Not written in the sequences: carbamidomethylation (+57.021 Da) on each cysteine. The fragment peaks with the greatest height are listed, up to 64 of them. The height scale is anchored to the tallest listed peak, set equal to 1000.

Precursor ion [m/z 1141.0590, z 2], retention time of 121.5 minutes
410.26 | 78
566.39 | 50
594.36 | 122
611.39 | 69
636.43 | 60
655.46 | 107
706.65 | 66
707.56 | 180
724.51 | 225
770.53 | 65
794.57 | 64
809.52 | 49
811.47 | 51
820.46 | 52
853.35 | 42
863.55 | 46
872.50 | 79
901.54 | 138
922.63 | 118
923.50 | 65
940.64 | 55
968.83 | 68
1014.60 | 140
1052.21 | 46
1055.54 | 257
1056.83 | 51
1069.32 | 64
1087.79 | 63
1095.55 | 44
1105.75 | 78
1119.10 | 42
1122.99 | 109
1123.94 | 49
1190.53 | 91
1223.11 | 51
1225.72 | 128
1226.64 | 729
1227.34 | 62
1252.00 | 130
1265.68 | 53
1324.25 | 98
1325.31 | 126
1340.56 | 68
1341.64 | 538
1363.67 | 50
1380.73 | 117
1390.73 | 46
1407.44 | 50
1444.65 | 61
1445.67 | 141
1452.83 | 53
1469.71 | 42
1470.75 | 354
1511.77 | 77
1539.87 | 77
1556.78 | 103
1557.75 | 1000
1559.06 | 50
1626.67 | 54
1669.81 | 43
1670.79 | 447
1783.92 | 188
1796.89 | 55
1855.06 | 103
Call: GAANLALISEDPDLMDGIDSQK(+8.01)
How sure: very strong, 99%
Chemical formula: C89[13C]6H157N23[15N]2O37S
Backbone bonds with an ion: 12 of 21
Protein's organism: Staphylococcus aureus
Stretches of unproven order: G1-L5, P12-D13, G17-I18, D19-K22
Assigned peaks: 410.26: b_5-NH3+, 594.36: b_7-NH3+, 611.39: b_7+, 655.46: y_6+, 707.56: b_8-NH3+, 724.51: b_8+, 770.53: y_7+, 794.57: b_9-NH3+, 811.47: b_9+, 901.54: y_8+, 922.63: b_10-H2O+, 940.64: b_10+, 1014.60: y_9+, 1055.54: b_11+, 1226.64: y_11+, 1341.64: y_12+, 1363.67: b_14-NH3+, 1380.73: b_14+, 1452.83: y_13-H2O+, 1470.75: y_13+, 1511.77: b_15+, 1539.87: y_14-H2O+, 1557.75: y_14+, 1670.79: y_15+, 1783.92: y_16+, 1796.89: b_18+, 1855.06: y_17+

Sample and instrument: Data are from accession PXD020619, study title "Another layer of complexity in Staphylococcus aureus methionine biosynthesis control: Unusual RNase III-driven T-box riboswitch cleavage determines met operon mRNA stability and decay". Species sampled: Staphylococcus aureus subsp. aureus str. Newman. Enzyme: trypsin. Acquired with CID fragmentation. Low-resolution MS/MS; allow 0.5 m/z on fragment masses.